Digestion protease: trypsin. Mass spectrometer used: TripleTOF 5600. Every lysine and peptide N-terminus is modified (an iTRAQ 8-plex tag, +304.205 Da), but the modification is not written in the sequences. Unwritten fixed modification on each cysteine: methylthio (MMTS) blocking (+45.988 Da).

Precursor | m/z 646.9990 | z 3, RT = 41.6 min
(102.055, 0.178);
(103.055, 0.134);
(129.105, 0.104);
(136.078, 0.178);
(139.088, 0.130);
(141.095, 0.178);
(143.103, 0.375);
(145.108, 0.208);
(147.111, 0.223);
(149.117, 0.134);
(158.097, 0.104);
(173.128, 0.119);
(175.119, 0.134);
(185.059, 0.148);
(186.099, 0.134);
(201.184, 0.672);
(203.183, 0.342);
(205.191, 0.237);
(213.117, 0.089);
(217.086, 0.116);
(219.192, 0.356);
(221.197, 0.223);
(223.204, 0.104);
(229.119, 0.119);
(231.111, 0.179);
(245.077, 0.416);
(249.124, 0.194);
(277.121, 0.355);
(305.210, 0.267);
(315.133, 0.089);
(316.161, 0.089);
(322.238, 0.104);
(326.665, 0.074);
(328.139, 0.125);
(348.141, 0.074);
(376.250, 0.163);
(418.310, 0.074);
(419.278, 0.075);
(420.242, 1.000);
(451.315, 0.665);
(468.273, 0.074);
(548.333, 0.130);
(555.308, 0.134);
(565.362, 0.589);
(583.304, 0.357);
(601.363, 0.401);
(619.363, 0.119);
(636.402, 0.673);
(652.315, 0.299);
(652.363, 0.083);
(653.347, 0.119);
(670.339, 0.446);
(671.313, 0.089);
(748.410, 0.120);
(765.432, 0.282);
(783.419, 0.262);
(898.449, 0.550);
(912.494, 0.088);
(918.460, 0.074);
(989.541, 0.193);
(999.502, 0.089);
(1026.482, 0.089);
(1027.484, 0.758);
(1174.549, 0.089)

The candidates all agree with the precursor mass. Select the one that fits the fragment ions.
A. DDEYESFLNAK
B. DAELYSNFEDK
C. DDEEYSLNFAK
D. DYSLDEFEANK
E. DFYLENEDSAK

Option: D; peptide: DYSLDEFEANK.

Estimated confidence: 0.99
Identified fragments:
451.315  y1
565.362  y2
636.402  y3
765.432  y4
912.494  y5
420.242  b1
583.304  b2
670.339  b3
783.419  b4
898.449  b5
1027.484  b6
1174.549  b7
548.333  y2-NH3
619.363  y3-NH3
748.410  y4-NH3
652.315  b3-H2O
555.308  a2
999.502  a6
229.119  internal LD
245.077  internal DE
249.124  internal EF-CO
277.121  internal EF
315.133  internal EAN
102.055  Imm-E
136.078  Imm-Y